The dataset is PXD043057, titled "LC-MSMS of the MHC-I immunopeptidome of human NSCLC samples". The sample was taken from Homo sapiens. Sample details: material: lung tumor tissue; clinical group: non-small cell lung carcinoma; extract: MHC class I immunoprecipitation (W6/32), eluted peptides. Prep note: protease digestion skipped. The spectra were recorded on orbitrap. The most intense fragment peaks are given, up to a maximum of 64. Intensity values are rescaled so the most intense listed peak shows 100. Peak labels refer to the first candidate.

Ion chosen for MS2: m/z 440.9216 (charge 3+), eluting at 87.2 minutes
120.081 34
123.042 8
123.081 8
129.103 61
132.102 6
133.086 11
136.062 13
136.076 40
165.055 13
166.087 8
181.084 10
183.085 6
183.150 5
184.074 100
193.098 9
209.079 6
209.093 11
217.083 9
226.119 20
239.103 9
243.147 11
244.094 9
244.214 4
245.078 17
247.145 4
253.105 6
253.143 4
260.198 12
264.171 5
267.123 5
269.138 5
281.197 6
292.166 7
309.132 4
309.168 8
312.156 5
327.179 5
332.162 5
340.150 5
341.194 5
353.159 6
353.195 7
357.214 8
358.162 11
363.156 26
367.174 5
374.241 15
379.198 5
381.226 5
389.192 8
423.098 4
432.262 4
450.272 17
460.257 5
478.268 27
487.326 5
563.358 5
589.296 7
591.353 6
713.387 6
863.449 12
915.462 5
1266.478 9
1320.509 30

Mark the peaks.
mz,ion
132.102,y1
260.198,y2
374.241,y3
487.326,y4
292.166,b2
379.198,b3
478.268,b4
591.353,b5
357.214,y3-17
713.387,y6-17
460.257,b4-18
264.171,a2
450.272,a4
563.358,a5
136.076,Y immonium

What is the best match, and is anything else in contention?
KYSVINEINKI [99%]